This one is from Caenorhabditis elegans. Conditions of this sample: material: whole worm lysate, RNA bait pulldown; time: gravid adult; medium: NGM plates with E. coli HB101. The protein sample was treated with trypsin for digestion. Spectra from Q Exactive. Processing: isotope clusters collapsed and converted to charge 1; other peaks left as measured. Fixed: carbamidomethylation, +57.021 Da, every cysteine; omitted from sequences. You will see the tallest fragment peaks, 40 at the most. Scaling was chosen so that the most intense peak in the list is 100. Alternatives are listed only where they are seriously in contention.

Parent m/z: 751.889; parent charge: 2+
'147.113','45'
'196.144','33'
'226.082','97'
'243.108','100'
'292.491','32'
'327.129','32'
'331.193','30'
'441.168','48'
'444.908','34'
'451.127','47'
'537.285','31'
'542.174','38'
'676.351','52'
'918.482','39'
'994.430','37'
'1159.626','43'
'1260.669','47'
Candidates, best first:
- NQTLQLEIEASEK	90%
PTMs: none; Formula: C63H107N17O25; Calculated monoisotopic mass: 1501.7624 Da; Neutral mass: 1501.763 Da; Residues the ladder does not order: N1-Q2, L4-Q5, L6-E7, I8-E12
Annotation:
147.113	y1+
676.351	y6+
918.482	y8+
1159.626	y10+
1260.669	y11+
243.108	b2+
226.082	b2-NH3+
327.129	b3-NH3+